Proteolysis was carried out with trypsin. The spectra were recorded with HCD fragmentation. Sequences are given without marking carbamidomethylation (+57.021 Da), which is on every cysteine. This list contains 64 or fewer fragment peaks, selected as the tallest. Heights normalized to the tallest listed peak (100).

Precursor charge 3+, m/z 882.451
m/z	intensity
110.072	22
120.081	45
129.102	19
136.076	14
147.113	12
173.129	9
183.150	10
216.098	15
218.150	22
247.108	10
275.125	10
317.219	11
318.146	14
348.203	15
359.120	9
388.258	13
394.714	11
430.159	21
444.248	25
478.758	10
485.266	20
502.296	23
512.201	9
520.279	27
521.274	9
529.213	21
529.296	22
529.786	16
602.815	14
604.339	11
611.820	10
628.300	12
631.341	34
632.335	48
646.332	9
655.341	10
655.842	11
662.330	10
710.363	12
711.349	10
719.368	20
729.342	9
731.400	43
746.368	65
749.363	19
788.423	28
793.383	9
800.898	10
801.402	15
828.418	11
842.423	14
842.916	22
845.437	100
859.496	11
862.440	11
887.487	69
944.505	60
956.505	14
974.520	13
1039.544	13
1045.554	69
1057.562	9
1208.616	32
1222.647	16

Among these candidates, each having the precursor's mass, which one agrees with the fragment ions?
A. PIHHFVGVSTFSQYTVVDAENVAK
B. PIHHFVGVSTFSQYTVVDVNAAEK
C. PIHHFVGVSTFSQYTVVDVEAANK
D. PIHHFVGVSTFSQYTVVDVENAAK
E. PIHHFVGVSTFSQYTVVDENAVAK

PIHHFVGVSTFSQYTVVDENAVAK, candidate E. Count of matched b and y ions: 23 for A, 21 for B, 21 for C, 22 for D and 25 for E.

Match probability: 0.99
Assignments: 110.072 (H immonium); 120.081 (F immonium); 129.102 (y(1)-H2O+); 136.076 (Y immonium); 147.113 (y(1)+); 183.150 (a(2)+); 216.098 (internal-SQ); 218.150 (y(2)+); 275.125 (internal-HH); 317.219 (y(3)+); 348.203 (b(3)+); 359.120 (internal-DEN); 388.258 (y(4)+); 394.714 (b(7)++); 430.159 (internal-DENA); 444.248 (b(8)++); 478.758 (b(9)-H2O++); 485.266 (b(4)+); 502.296 (y(5)+); 602.815 (b(11)-H2O++); 604.339 (a(5)+); 611.820 (b(11)++); 631.341 (y(6)+); 632.335 (b(5)+); 646.332 (b(12)-H2O++); 655.341 (b(12)++); 655.842 (b(12)++ iso1); 710.363 (b(13)-H2O++); 719.368 (b(13)++); 729.342 (y(7)-NH3+); 731.400 (b(6)+); 746.368 (y(7)+); 788.423 (b(7)+); 800.898 (b(14)++); 801.402 (b(14)++ iso1); 828.418 (y(8)-NH3+); 842.423 (b(15)-H2O++); 842.916 (b(15)-NH3++); 845.437 (y(8)+); 859.496 (a(8)+); 887.487 (b(8)+); 944.505 (y(9)+); 956.505 (b(9)-H2O+); 974.520 (b(9)+); 1045.554 (y(10)+); 1057.562 (b(10)-H2O+); 1208.616 (y(11)+); 1222.647 (b(11)+)